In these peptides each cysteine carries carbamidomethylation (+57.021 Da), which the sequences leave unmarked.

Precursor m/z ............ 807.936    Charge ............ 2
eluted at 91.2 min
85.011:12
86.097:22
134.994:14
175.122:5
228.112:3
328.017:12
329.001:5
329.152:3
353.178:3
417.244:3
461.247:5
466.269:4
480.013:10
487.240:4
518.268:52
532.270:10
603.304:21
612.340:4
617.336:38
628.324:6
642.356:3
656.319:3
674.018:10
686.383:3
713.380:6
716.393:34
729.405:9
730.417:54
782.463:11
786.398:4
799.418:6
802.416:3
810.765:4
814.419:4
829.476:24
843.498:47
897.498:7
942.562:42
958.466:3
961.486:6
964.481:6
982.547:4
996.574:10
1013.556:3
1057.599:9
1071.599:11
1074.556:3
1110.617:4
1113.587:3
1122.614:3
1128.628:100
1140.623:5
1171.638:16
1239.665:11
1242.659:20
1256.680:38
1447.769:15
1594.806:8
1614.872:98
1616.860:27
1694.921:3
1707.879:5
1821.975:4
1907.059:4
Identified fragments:
y1	175.122
y3	417.244
y4	532.270
y5	603.304
y6	716.393
y7	829.476
y8	942.562
y9	1071.599
y10	1128.628
y11	1256.680
b8	786.398
y10-H2O	1110.617
y11-NH3	1239.665
precursor-NH3++	799.418
precursor	1614.872
L/I immonium	86.097
Candidates:
* GTSLQGELLLADLER - 99%
Modifications: none
Elemental formula: C69H119N19O25
Calculated mass: 1613.8625 Da
Share of listed intensity explained: 46%
Cleavages seen: 10 of 14
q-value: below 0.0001
Neutral mass: 1613.857 Da
Order taken from the database: G1-L4, L13-E14
Probably mixed in: IALKDAGIDVGSINDVILVGGQTR (3+, m/z 808.79): y4 461.247, y5 518.268, y6 617.336, y7 730.417, y8 843.498, b9 897.498, b10 996.574, y10 1057.599, b12 1140.623, y11 1171.638, b17 1694.921

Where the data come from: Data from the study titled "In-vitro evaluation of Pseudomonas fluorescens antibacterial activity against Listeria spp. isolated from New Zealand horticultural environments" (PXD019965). The biological source of the sample is Pseudomonas fluorescens. Sample conditions: material: cells; medium: BHI broth; time: 24 h growth; extract: whole-cell lysate, tryptic digest. Digestion was done with trypsin. Tandem mass spectra were obtained on TripleTOF 6600.